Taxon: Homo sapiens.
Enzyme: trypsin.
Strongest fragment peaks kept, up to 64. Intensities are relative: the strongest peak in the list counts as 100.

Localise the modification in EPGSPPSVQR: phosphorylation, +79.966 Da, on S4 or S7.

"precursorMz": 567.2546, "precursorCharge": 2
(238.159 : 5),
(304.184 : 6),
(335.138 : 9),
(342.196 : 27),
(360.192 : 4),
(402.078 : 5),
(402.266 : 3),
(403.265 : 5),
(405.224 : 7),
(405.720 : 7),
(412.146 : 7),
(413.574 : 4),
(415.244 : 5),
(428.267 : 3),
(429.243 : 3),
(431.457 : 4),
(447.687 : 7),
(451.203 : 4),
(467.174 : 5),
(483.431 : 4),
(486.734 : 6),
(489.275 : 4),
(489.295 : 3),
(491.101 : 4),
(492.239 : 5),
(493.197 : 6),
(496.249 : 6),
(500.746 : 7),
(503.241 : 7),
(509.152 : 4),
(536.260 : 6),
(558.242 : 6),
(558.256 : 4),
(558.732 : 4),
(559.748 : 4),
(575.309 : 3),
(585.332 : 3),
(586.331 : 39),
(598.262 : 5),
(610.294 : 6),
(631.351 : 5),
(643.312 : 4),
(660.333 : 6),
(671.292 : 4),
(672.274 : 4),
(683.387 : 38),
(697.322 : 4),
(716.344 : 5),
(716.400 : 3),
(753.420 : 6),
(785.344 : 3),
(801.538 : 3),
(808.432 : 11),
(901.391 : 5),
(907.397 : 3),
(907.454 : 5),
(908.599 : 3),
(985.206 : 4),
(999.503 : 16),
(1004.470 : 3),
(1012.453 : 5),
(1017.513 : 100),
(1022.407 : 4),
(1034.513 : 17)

site: S4 | peptide: EPGS[Phospho]PPSVQR. Modification at S4 explains y6++ at 342.196, y5 at 586.331 and y6 at 683.387; modification at S7 does not.

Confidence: confident, 99%
Peak annotations: 342.196 y6++, 405.224 y8-H3PO4++, 489.275 y4, 558.242 precursor-H2O++, 558.732 precursor-NH3++, 586.331 y5, 683.387 y6, 907.397 y8, 1004.470 y9